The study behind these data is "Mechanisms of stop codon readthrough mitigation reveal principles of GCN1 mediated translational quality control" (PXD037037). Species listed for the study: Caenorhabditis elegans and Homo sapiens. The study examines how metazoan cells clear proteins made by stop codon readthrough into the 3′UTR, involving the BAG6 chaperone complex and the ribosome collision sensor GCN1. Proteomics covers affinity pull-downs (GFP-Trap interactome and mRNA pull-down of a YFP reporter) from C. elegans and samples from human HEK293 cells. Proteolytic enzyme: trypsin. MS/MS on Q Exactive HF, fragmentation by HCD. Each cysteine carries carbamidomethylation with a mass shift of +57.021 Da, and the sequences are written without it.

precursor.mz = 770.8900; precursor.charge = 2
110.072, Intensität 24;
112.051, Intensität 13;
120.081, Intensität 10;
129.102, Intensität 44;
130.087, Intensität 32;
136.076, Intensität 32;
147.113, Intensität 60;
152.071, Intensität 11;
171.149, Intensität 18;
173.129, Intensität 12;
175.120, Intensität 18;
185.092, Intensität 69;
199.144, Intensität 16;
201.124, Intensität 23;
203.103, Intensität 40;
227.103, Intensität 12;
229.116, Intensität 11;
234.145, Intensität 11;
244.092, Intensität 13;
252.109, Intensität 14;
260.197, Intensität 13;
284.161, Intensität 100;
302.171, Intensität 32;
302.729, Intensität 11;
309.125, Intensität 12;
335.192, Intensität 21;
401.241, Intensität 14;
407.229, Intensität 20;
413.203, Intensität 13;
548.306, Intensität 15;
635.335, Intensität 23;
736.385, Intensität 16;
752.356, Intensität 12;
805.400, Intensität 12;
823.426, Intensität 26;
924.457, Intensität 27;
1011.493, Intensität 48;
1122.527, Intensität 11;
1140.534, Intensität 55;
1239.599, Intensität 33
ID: TTVVESTSTSGGVTSK
Reliability: 0.99
Other possibilities: none
Formula: C62H109N17O28
Bond coverage: 12 of 15
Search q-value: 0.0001
Protein match: Phospholipase (pld-1, G5EDU3)
Protein positions: 813-828
Observed mass: 1539.765 Da
Order not fixed by the main ion series: G11-V13
Matched peaks:
129.102  y1-H2O
130.087  y1-NH3
147.113  y1
171.149  VV-CO internal
173.129  TV-CO internal
185.092  b2-H2O
199.144  VV internal
201.124  TV internal
203.103  b2
229.116  VE internal
234.145  y2
284.161  b3-H2O
302.171  b3
335.192  y3
401.241  b4
548.306  y6
635.335  y7
736.385  y8
805.400  b8
823.426  y9
924.457  y10
1011.493  y11
1122.527  y12-H2O
1140.534  y12
1239.599  y13